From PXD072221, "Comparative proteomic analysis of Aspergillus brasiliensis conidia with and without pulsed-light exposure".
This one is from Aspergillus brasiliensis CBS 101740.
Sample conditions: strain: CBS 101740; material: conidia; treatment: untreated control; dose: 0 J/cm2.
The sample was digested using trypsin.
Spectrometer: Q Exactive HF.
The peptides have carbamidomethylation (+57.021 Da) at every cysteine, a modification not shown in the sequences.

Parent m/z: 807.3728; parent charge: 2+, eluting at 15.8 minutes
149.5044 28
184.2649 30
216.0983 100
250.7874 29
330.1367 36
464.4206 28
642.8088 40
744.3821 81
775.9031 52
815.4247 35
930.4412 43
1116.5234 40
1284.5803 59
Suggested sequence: SQNPADADAPQGEVSK [90%]
Elemental formula: C65H104N20O28
Theoretical neutral mass: 1612.7329 Da
Error: -1.1 ppm
Matched intensity: 62%
Backbone bonds with an ion: 6 of 15
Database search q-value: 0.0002
Neutral mass: 1612.731 Da
Fragment annotation: 216.0983 = b(2); 744.3821 = y(7); 930.4412 = y(9); 642.8088 = y(13)^2; 1116.5234 = y(11); 330.1367 = b(3); 815.4247 = y(8)